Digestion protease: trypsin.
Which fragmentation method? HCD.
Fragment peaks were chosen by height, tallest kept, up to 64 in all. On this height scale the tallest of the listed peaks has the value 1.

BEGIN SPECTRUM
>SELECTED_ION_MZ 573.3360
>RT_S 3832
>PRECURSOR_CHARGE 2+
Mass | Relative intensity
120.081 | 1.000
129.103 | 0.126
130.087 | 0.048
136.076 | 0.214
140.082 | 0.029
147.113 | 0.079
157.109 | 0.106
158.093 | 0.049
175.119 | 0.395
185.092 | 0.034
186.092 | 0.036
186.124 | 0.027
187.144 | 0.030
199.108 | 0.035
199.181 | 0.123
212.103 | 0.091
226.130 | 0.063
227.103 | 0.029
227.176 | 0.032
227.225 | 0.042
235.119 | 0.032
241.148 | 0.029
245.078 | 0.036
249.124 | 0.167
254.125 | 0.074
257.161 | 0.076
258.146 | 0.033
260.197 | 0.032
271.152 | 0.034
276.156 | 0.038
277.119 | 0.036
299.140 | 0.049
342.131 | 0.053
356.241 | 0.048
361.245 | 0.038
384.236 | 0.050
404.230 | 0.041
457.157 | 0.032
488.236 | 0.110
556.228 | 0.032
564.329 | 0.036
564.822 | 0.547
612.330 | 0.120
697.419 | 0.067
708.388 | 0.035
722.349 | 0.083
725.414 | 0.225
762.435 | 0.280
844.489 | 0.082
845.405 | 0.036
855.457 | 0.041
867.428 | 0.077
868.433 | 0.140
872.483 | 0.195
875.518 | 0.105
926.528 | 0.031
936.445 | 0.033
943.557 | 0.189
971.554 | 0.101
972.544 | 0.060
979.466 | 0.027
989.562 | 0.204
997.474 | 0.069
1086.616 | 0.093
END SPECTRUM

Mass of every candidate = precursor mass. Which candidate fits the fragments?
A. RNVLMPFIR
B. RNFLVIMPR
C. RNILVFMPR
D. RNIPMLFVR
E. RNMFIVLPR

Best fit: D
Matched ions (b and y): 5 for A, 5 for B, 7 for C, 11 for D and 5 for E.

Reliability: 0.99
Matched peaks:
y1	175.119
y6	762.435
y7	875.518
y8	989.562
b2	271.152
b3	384.236
b4^2	241.148
b5	612.330
b6	725.414
b7	872.483
b8	971.554
y1-18	157.109
y1-17	158.093
y2-17	257.161
y3-17	404.230
y8-17	972.544
b2-17	254.125
b6-17	708.388
b7-17	855.457
a3	356.241
a6	697.419
a7	844.489
a8	943.557
precursor-18^2	564.329
precursor-17^2	564.822
imm F	120.081